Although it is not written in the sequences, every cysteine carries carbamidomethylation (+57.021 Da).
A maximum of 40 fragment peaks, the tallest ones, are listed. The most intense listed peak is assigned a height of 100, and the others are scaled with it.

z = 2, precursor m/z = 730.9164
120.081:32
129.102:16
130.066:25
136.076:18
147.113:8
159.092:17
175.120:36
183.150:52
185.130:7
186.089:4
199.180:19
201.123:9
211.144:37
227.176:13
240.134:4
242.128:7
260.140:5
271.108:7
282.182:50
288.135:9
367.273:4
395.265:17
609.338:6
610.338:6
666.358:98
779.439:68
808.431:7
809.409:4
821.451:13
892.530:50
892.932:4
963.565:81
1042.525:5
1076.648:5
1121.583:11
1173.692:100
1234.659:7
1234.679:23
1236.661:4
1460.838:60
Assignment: WTPLALLGYVTAR
Confidence: 99%
PTMs: none | Molecular formula: C70H109N17O17 | Precursor error: -0.3 ppm | From protein: adenylate cyclase (Tb08.30P3.110, Q57V80) | Observed mass: 1459.818 Da | Residues whose order the peaks leave open: W1-T2, Y9-A12
Marked peaks: 1173.692 (y11) | 666.358 (y6) | 963.565 (y9) | 779.439 (y7) | 1460.838 (precursor) | 183.150 (int(PL-CO)) | 282.182 (int(PLA)) | 892.530 (y8) | 211.144 (int(PL)) | 175.120 (y1) | 199.180 (int(LL-CO)) | 136.076 (imm(Y)) | 395.265 (int(PLAL)) | 159.092 (imm(W)) | 227.176 (int(LL)) | 201.123 (int(VT)) | 288.135 (b2) | 185.130 (int(LA)) | 609.338 (y5) | 1076.648 (y10) | 260.140 (a2)

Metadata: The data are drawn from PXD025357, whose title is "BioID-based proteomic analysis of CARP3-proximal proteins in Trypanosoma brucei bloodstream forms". The sample was obtained from Trypanosoma brucei. The protease here was trypsin. MS used: Q Exactive. Processing: isotope clusters collapsed and converted to charge 1; other peaks left as measured.